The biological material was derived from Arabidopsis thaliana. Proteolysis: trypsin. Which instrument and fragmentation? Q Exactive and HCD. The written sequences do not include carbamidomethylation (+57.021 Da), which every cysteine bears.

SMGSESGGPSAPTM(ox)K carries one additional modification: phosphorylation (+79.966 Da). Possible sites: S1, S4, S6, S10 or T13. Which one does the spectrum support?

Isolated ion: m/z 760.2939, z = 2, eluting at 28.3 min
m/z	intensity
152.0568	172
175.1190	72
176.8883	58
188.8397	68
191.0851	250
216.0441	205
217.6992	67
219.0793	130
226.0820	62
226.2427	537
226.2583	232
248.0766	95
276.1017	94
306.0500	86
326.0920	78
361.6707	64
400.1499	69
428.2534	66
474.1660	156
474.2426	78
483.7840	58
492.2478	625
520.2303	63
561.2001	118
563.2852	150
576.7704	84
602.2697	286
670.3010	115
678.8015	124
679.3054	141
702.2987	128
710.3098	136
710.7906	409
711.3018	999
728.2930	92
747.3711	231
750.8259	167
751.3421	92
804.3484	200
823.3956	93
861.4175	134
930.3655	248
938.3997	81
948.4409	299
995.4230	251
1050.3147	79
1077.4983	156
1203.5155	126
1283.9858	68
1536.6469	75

Looking at y10 at 948.4409 and y11 at 1077.4983, the match is with S4, not with S6. A modification at S4 accounts for b2 at 219.0793 and b3 at 276.1017, whereas one at S1 does not. The ion evidence from y7 at 747.3711, y10 at 948.4409 and y11 at 1077.4983 matches a modified S4 and not a modification on S10. The site turns out to be S4: SMGS(ph)ESGGPSAPTM(ox)K.

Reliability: very strong
Peaks accounted for:
* 191.0851 = a2
* 219.0793 = b2
* 276.1017 = b3
* 428.2534 = y4-CH4SO
* 474.1660 = b5-H3PO4
* 474.2426 = y4-H2O
* 492.2478 = y4
* 561.2001 = b6-H3PO4
* 563.2852 = y5
* 602.2697 = y13-H3PO4++
* 711.3018 = precursor-H3PO4++
* 728.2930 = precursor-CH4SO++
* 747.3711 = y7
* 861.4175 = y9
* 930.3655 = b11-H3PO4
* 948.4409 = y10
* 1077.4983 = y11
* 1203.5155 = y13-H3PO4